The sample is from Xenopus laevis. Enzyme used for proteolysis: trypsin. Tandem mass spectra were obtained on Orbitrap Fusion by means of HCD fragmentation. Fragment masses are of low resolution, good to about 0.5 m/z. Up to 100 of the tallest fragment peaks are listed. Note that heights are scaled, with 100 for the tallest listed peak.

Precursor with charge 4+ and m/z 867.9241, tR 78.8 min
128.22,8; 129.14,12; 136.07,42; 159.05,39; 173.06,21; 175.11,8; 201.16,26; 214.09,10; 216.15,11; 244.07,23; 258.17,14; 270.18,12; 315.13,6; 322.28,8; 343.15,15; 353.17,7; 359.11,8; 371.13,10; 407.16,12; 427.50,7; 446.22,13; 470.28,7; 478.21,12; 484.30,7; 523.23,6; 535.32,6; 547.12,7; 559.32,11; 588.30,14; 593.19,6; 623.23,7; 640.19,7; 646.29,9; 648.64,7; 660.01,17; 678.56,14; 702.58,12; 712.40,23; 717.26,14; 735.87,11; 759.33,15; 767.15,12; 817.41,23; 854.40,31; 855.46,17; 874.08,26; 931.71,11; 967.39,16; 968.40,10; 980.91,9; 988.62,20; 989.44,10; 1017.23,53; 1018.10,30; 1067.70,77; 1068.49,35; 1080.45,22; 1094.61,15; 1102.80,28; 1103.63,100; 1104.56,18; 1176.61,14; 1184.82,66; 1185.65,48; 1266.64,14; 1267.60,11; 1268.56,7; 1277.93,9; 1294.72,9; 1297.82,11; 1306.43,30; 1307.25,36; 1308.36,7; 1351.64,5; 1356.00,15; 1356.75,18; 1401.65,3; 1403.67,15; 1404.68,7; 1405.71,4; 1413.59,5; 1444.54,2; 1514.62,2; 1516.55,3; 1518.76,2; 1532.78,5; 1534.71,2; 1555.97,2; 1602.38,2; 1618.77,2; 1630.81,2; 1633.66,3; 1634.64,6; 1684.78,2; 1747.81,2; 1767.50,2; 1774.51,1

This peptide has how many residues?
The peptide is 30 residues long.

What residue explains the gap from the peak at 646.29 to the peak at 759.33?
Observed 113.04, residue mass 113.08, matched to leucine or isoleucine (L/I).

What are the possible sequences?
VTSTEQIVGWYATGNDITEHSVLIHEYYSR [99%]

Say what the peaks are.
175.11 y1; 588.30 y4; 717.26 y5; 359.11 y5^2+; 854.40 y6; 967.39 y7; 484.30 y7^2+; 1080.45 y8; 1266.64 y10; 1403.67 y11; 702.58 y11^2+; 1532.78 y12; 767.15 y12^2+; 1633.66 y13; 817.41 y13^2+; 874.08 y14^2+; 931.71 y15^2+; 988.62 y16^2+; 1017.23 y17^2+; 678.56 y17^3+; 1067.70 y18^2+; 712.40 y18^3+; 735.87 y19^3+; 1184.82 y20^2+; 1277.93 y21^2+; 1306.43 y22^2+; 1356.00 y23^2+; 201.16 b2; 646.29 b6; 759.33 b7; 244.07 y2-H2O; 407.16 y3-H2O; 270.18 b3-H2O; 371.13 b4-H2O; 173.06 a2; 136.07 Y immonium; 159.05 W immonium; 855.46 y6 iso1; 968.40 y7 iso1; 1267.60 y10 iso1; 1404.68 y11 iso1

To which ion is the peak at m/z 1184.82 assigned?
The peak at m/z 1184.82 is assigned to y20^2+, which represents the last 20 residues (YATGNDITEHSVLIHEYYSR), charge 2+.

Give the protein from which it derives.
Eukaryotic translation initiation factor 3 subunit F (EIF3F, A0A248RGK4), residues 91 to 120 (not unique: other genes encoding it, 3).